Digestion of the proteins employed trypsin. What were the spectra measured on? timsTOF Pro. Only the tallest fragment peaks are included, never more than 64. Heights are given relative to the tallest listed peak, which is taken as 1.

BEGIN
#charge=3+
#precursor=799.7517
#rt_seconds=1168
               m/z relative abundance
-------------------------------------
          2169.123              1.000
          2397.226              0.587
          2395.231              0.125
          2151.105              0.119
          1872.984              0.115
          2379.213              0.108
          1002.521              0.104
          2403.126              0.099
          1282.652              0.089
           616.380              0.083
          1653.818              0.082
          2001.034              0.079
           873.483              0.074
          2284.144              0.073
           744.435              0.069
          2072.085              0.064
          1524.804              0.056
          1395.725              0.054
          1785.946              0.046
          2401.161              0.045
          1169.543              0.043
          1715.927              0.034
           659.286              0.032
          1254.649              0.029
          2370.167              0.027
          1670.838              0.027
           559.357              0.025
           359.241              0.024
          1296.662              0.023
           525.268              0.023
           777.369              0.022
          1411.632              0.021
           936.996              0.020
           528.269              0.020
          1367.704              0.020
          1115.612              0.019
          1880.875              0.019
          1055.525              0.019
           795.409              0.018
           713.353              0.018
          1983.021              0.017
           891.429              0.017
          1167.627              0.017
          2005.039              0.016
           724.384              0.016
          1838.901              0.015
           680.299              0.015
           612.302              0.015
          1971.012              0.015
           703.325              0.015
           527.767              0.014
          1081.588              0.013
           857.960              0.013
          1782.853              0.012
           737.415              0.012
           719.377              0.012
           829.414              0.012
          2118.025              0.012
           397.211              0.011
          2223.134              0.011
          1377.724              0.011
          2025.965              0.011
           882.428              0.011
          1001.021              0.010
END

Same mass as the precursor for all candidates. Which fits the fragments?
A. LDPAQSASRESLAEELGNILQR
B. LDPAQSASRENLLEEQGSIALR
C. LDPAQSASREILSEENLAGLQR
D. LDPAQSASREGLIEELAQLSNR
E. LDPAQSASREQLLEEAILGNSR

LDPAQSASRENLLEEQGSIALR, labeled B. Totals of matched b and y ions: 15 for A, 28 for B, 15 for C, 15 for D and 16 for E.

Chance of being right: 99%
Identified fragments: y20 2169.123, y20-18 2151.105, y17 1872.984, y9 1002.521, b12 1282.652, y6 616.380, b15 1653.818, y18 2001.034, y8 873.483, y21 2284.144, y7 744.435, y19 2072.085, b13 1395.725, y16 1785.946, b11 1169.543, a12 1254.649, y5 559.357, y3 359.241, b5 525.268, y17(2+) 936.996, b10(2+) 528.269, y10 1115.612, b10 1055.525, y18-18 1983.021, b16(2+) 891.429, b17 1838.901, b6 612.302, y15(2+) 857.960, b4 397.211, b21 2223.134, b13-18 1377.724, b16-18(2+) 882.428, y18(2+) 1001.021